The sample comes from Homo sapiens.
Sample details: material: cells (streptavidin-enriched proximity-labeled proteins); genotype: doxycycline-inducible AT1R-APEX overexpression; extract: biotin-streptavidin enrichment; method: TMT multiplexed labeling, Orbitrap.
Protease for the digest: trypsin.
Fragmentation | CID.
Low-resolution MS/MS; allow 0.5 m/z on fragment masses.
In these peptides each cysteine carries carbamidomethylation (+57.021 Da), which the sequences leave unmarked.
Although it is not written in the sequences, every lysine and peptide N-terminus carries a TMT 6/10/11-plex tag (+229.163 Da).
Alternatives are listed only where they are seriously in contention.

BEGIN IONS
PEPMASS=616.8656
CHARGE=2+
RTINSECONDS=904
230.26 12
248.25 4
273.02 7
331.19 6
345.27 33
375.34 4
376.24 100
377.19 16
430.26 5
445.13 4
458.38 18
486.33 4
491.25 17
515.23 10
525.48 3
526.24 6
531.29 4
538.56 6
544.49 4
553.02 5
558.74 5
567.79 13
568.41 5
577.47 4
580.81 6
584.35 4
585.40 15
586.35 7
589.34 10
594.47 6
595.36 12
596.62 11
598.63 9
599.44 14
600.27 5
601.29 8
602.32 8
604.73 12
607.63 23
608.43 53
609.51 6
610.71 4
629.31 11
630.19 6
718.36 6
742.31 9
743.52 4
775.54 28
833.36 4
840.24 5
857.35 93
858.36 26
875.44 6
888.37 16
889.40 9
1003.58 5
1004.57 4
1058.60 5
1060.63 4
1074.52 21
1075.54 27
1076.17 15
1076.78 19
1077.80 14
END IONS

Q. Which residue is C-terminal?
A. Lysine, symbol K.

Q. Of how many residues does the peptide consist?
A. The peptide has 7 residues.

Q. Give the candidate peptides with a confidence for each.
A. {"DLGNLDK": "99%"}

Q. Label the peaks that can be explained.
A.
376.24  y1
857.35  b6
345.27  b1
775.54  y5
858.36  b6 iso1
458.38  b2
491.25  y2
377.19  y1 iso1
888.37  y6
629.31  b4
515.23  b3
742.31  b5
889.40  y6 iso1
601.29  a4
630.19  b4 iso1
718.36  y4
430.26  a2

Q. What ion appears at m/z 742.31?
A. That peak, m/z 742.31, is b5: the first 5 residues (DLGNL), charge 1+.

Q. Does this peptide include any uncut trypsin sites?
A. There are none.

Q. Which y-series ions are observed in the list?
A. y1, y2, y4, y5 and y6.

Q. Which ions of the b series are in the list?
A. b1, b2, b3, b4, b5 and b6.